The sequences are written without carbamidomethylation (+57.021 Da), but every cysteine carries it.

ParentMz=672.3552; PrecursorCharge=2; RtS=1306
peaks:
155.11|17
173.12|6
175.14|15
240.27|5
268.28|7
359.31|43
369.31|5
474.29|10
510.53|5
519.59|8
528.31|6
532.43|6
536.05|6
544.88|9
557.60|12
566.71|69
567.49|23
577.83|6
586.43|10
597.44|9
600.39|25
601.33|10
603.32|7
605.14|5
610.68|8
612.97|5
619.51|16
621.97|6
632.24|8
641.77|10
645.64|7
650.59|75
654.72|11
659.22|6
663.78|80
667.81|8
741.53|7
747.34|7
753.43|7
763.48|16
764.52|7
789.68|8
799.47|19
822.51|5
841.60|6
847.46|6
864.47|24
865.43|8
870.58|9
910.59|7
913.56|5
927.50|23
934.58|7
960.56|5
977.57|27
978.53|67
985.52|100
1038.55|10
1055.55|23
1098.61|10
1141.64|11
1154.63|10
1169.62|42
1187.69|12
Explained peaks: 175.14 -> y1, 359.31 -> y3, 474.29 -> y4, 603.32 -> y5, 621.97 -> y11++, 173.12 -> b2, 528.31 -> b5, 870.58 -> b8, 985.52 -> b9, 1098.61 -> b10, 1169.62 -> b11, 799.47 -> y7-NH3, 927.50 -> y8-NH3, 1055.55 -> y9-NH3, 1154.63 -> y10-NH3, 155.11 -> b2-H2O, 1141.64 -> a11, 586.43 -> y10++ or y5-NH3, 663.78 -> p-H2O++
Proposed sequence: TAVQQGREDLAR, almost certain, 99%
Mods: none | Molecular formula: C54H94N20O20 | Share of listed intensity explained: 43% | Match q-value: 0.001 | Measured neutral mass: 1342.696 Da | Order not fixed by the main ion series: V3-Q5, G6-R7

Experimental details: The sample: run type: fraction series; organism: Candidatus Nanohaloarchaeum antarcticus with Halorubrum lacusprofundi (enrichment co-culture); material: cells (whole cell protein extract); extract: SDS-PAGE gel slice, in-gel trypsin digest; fraction: gel slice below 52 kDa. The protein sample was treated with trypsin for digestion. The mass spectrometer was Orbitrap Fusion Lumos. The fragment scans are low resolution (about ±0.5 m/z).